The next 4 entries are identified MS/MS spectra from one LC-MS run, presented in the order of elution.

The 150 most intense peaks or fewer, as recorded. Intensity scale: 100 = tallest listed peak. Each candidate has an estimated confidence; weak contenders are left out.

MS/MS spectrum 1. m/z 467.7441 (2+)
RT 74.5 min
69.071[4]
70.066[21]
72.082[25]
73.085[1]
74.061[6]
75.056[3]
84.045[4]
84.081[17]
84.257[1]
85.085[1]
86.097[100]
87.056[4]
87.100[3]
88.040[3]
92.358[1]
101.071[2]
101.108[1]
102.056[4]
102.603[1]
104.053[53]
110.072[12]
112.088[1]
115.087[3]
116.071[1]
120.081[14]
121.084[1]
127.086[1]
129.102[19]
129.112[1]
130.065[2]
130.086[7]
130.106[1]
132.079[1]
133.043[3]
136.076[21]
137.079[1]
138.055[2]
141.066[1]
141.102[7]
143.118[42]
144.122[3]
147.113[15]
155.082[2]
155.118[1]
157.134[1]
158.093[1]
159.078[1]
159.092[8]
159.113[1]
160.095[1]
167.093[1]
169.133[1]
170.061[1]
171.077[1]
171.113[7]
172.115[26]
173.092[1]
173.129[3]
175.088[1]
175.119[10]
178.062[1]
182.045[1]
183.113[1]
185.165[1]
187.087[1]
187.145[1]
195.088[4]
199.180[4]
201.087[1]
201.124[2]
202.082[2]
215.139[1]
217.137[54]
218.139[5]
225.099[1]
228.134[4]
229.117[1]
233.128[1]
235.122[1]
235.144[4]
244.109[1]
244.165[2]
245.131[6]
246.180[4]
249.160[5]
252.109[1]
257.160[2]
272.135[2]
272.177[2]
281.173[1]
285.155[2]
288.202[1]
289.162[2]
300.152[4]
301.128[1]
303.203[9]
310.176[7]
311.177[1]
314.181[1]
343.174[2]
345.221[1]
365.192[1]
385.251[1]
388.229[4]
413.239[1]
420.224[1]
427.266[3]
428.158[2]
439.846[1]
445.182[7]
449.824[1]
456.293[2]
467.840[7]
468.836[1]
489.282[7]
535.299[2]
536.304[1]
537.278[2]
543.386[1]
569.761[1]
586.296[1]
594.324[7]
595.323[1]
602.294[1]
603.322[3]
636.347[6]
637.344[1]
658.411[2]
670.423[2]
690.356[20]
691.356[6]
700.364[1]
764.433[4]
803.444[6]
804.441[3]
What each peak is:
  147.113 y1 +K
  246.180 y2 +V
  303.203 y3 +G
  489.282 y4 +W
  603.322 y5 +N
  690.356 y6 +S
  803.444 y7 +L
  245.131 b2 +ML
  129.102 y1-H2O
  130.086 y1-NH3
  586.296 y5-NH3
  217.137 a2
  173.129 internal-LS-CO
  183.113 internal-LS-H2O
  201.124 internal-LS
  202.082 internal-SN
  244.109 internal-WG
  301.128 internal-NW
  343.174 internal-WGV
  445.182 internal-SNWG
  72.082 imm. V
  84.081 imm. K-NH3
  86.097 imm. L/I
  87.056 imm. N
  101.108 imm. K
  104.053 imm. M
  159.092 imm. W
  73.085 imm. V isotope
  85.085 imm. K-NH3 isotope
  87.100 imm. L/I isotope
  160.095 imm. W isotope
  218.139 a2 isotope
  691.356 y6 isotope
  804.441 y7 isotope
Peptide: MLSNWGVK
Confidence: confident
Other candidates: none in contention

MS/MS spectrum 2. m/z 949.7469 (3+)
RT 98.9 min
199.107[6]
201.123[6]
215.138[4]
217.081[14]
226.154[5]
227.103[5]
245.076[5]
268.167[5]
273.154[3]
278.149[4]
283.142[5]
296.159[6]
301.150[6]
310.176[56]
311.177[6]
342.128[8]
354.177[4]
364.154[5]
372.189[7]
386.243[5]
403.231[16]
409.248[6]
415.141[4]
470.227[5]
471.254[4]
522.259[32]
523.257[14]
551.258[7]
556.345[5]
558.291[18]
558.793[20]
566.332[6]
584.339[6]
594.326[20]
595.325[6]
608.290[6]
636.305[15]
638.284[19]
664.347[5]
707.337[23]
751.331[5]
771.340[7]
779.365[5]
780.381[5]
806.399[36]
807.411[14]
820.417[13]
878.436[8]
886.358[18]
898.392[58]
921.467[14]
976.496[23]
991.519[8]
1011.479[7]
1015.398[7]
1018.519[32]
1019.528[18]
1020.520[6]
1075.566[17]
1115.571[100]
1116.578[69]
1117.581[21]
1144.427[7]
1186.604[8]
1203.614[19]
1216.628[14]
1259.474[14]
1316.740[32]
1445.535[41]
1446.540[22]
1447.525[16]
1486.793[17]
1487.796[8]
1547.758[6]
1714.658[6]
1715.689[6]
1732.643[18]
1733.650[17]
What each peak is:
  310.176 y2 +YK
  522.259 y4 +PD
  636.305 y5 +N
  707.337 y6 +A
  354.177 y6(2+)
  820.417 y7 +I
  921.467 y8 +T
  1018.519 y9 +P
  1115.571 y10 +P
  558.291 y10(2+)
  1216.628 y11 +T
  226.154 b2 +KP
  470.227 b4 +ED
  771.340 b6 +WD
  886.358 b7 +D
  1015.398 b8 +E
  1144.427 b9 +E
  1259.474 b10 +D
  1445.535 b12 +GE
  1732.643 b14 +WT
  227.103 b4-NH3(2+)
  638.284 b5-H2O
  1714.658 b14-H2O
  199.107 internal-TP
  215.138 internal-TI
  217.081 internal-ED-CO
  245.076 internal-ED
  278.149 internal-TPP-H2O
  283.142 internal-ANP
  296.159 internal-TPP
  342.128 internal-PED
  409.248 internal-PPTI
  594.326 internal-PPTIAN
  311.177 y2 isotope
  523.257 y4 isotope
  558.793 y10(2+) isotope
  595.325 internal-PPTIAN isotope
  1019.528 y9 isotope
  1116.578 y10 isotope
  1117.581 y10 2nd isotope
  1446.540 b12 isotope
  1733.650 b14 isotope
Peptide: KPEDWDDEEDGEWTPPTIANPDYK
Confidence: confident
Other candidates: none in contention

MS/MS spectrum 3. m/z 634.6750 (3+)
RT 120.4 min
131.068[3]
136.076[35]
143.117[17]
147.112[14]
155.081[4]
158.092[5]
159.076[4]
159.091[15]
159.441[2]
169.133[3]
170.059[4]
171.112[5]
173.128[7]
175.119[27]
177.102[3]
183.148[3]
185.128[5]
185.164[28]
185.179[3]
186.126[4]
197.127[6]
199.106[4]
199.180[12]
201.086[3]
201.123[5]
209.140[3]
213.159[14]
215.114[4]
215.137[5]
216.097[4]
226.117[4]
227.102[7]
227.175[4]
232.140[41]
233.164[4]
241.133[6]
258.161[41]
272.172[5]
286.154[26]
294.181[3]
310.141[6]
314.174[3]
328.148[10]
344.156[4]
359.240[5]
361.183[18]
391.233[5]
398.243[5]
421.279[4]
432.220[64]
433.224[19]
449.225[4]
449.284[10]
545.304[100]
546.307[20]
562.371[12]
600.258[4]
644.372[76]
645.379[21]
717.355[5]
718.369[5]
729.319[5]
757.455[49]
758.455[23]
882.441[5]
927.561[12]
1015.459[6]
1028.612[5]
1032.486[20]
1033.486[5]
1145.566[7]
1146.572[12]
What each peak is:
  175.119 y1 +R
  232.140 y2 +G
  361.183 y3 +E
  432.220 y4 +A
  545.304 y5 +L
  644.372 y6 +V
  757.455 y7 +I
  927.561 y9 +GI
  1028.612 y10 +T
  286.154 b2 +WV
  1032.486 b9
  1145.566 b10 +I
  158.092 y1-NH3
  215.114 y2-NH3
  344.156 y3-NH3
  314.174 y6-NH3(2+)
  1015.459 b9-NH3
  258.161 a2
  143.117 internal-GI-CO
  159.076 internal-TG
  171.112 internal-GI
  185.128 internal-LA
  185.164 internal-IV-CO
  199.106 internal-PE-CO
  199.180 internal-II-CO
  201.086 internal-AE
  213.159 internal-IV
  216.097 internal-TN
  227.102 internal-PE
  227.175 internal-II
  310.141 internal-PET-H2O
  328.148 internal-PET
  600.258 internal-PETNTG
  159.091 imm. W
  433.224 y4 isotope
  546.307 y5 isotope
  645.379 y6 isotope
  758.455 y7 isotope
  1033.486 b9 isotope
Peptide: WVFPETNTGIIVLAEGR
Confidence: confident
Other candidates: none in contention

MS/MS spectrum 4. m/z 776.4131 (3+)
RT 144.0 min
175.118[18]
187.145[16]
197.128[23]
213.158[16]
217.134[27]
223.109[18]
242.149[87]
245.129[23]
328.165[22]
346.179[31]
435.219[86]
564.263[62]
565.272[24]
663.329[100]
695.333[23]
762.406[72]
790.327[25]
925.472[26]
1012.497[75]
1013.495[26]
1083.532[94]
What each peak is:
  435.219 y5
  564.263 y6 +E
  663.329 y7 +V
  762.406 y8 +V
  925.472 y9 +Y
  1012.497 y10 +S
  1083.532 y11 +A
  242.149 b3 +AAV
  213.158 internal-VL
  217.134 internal-PF-CO
  245.129 internal-PF
  328.165 internal-PFT-H2O
  346.179 internal-PFT
  565.272 y6 isotope
  1013.495 y10 isotope
Peptide: AAVLGFVGAPFTLASYVVEGGSSK
Confidence: fairly confident
Other candidates: none in contention

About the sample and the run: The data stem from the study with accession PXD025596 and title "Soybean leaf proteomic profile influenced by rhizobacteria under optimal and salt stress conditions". Sampled organism(s): Glycine max. Protein digestion was performed with trypsin. Instrument: Q Exactive HF.